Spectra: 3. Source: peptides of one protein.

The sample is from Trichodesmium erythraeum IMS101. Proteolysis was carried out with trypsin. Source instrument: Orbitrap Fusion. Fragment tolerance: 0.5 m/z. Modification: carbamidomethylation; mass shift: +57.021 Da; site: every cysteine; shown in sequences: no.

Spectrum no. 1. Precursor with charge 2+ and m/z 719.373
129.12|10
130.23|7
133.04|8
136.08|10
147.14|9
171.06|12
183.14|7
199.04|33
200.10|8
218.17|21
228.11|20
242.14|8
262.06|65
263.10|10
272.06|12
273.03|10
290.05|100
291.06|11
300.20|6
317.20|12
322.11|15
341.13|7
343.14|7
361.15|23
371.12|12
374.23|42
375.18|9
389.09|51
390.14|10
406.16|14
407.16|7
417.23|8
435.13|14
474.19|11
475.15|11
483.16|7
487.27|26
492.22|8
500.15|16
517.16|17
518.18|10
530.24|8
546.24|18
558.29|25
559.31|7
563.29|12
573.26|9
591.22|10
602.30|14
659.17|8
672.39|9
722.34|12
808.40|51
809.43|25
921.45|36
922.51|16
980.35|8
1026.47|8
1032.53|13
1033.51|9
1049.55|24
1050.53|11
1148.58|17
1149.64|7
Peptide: CEVQISYAIGVAK [high, 99%]
Ion assignments: 129.12: y1-H2O, 133.04: a1, 136.08: immonium Y, 147.14: y1, 218.17: y2, 262.06: a2, 272.06: b2-H2O, 290.05: b2, 300.20: y3-NH3, 317.20: y3, 361.15: a3, 371.12: b3-H2O, 374.23: y4, 375.18: y4+i, 389.09: b3, 390.14: b3+i, 487.27: y5, 500.15: b4-NH3, 517.16: b4, 558.29: y6, 559.31: y6+i, 602.30: a5, 808.40: y8, 809.43: y8+i, 921.45: y9, 922.51: y9+i, 1032.53: y10-NH3, 1033.51: y10-NH3+i, 1049.55: y10, 1050.53: y10+i, 1148.58: y11, 1149.64: y11+i

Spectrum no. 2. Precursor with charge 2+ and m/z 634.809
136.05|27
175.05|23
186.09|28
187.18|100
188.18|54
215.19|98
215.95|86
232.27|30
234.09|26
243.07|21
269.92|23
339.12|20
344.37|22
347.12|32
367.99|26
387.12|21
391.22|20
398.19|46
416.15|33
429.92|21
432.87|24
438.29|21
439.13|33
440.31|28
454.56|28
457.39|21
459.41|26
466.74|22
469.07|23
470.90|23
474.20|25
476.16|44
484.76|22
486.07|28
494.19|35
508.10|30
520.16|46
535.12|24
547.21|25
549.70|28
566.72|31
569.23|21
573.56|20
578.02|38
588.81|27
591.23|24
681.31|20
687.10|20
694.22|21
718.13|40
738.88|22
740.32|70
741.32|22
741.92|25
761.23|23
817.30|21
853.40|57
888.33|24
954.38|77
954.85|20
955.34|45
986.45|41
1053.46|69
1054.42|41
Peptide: SQVTITYEDGR [high, 99%]
Ion assignments: 136.05: immonium Y, 175.05: y1, 232.27: y2, 347.12: y3, 398.19: b4-H2O, 416.15: b4, 476.16: y4, 591.23: y10²⁺, 740.32: y6, 741.32: y6+i, 853.40: y7, 954.38: y8, 1053.46: y9, 1054.42: y9+i

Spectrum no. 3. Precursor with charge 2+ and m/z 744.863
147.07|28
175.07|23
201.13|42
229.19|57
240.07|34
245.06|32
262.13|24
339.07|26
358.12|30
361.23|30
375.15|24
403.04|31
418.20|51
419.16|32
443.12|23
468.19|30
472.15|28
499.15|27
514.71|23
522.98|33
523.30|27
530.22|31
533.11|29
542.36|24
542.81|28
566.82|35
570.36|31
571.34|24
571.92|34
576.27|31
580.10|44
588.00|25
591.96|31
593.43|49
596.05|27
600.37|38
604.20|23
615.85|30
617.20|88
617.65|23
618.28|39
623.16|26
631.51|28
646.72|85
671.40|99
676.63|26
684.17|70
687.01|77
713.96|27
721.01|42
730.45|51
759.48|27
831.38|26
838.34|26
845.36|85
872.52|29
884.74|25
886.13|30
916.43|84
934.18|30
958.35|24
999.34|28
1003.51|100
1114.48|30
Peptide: LDEQSADIAQGVDK [high, 99%]
Ion assignments: 147.07: y1, 201.13: a2, 229.19: b2, 262.13: y2, 358.12: b3, 361.23: y3, 418.20: y4, 468.19: b4-H2O, 617.20: y6, 730.45: y7, 759.48: b7, 845.36: y8, 872.52: b8, 916.43: y9, 1003.51: y10

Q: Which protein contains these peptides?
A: S-adenosylmethionine synthase (metK, Q10VU5).

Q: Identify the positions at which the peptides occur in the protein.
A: LDEQSADIAQGVDK (97-110), SQVTITYEDGR (178-188), CEVQISYAIGVAK (316-328).

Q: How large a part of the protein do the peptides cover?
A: 9% (38 of 420 residues).